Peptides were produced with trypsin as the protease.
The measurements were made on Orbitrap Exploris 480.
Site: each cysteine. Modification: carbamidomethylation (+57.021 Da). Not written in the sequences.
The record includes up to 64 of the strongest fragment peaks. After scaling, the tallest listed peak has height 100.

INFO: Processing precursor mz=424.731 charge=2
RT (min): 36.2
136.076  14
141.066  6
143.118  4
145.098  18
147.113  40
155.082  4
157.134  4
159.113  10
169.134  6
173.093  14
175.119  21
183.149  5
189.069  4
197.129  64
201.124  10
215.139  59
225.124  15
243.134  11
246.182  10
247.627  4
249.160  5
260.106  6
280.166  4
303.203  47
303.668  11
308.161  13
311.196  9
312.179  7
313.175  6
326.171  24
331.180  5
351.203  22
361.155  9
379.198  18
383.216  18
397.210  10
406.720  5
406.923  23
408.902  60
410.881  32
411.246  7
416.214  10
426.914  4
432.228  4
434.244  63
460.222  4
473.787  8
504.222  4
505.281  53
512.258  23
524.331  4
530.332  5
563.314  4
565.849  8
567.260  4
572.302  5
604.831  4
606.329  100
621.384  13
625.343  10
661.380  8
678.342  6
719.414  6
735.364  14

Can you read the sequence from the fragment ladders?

In neutral form, the 2+ precursor at m/z 424.731 has a mass of 847.447 Da.

The y ladder begins at 19.018 (water plus a proton) and is read from the C-terminus:
y1 147.113: +128.095 = K
y2 246.182: +99.069 = V
y3 303.203: +57.021 = G
y4 434.244: +131.041 = M
y5 505.281: +71.037 = A
y6 606.329: +101.048 = T
y7 719.414: +113.085 = L/I
The last y ion falls 129.04 short of MH+, which corresponds to E

Matched to ELTAMGVK, 847.447 Da calc. The ladders do not distinguish L from I.

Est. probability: 0.99
Fragment assignments: 606.329 = y6 | 434.244 = y4 | 215.139 = a2 | 505.281 = y5 | 303.203 = y3 | 147.113 = y1 | 326.171 = b3-H2O | 351.203 = y7-H2O++ | 145.098 = TA-CO internal | 225.124 = b2-H2O | 173.093 = TA internal | 243.134 = b2 | 303.668 = y6++ | 397.210 = b4-H2O | 416.214 = p-NH3++ | 246.182 = y2 | 361.155 = TAMG internal | 719.414 = y7 | 260.106 = AMG internal | 155.082 = TA-H2O internal | 189.069 = MG internal